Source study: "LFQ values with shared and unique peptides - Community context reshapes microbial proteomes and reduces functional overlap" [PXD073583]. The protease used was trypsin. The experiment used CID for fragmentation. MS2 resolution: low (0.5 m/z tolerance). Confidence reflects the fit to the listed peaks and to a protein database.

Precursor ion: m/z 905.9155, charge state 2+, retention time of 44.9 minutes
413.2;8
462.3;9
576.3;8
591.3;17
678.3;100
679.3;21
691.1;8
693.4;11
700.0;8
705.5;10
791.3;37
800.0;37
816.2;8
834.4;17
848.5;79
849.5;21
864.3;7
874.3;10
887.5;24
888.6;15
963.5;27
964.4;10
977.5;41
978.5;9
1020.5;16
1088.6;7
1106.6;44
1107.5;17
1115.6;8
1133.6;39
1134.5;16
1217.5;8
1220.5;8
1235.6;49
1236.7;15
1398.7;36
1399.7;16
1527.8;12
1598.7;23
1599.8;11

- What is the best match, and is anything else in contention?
  LVAEYEEEGLSEDEAK (confident, 99%)

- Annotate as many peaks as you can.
  b4 = 413.2, y4 = 462.3, b5 = 576.3, y5 = 591.3, y6 = 678.3, y6 isotope = 679.3, y12-H2O++ = 691.1, y12++ = 700.0, b6 = 705.5, y7 = 791.3, y14++ = 800.0, b7 = 834.4, y8 = 848.5, b8 = 963.5, b8 isotope = 964.4, y9 = 977.5, y9 isotope = 978.5, b9 = 1020.5, y10-H2O = 1088.6, y10 = 1106.6, y10 isotope = 1107.5, b10-H2O = 1115.6, b10 = 1133.6, b10 isotope = 1134.5, y11-H2O = 1217.5, b11 = 1220.5, y11 = 1235.6, y11 isotope = 1236.7, y12 = 1398.7, y12 isotope = 1399.7, y13 = 1527.8, y14 = 1598.7, y14 isotope = 1599.8

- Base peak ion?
  The m/z 678.3 peak is y6, meaning the last 6 residues (SEDEAK), charge 1+.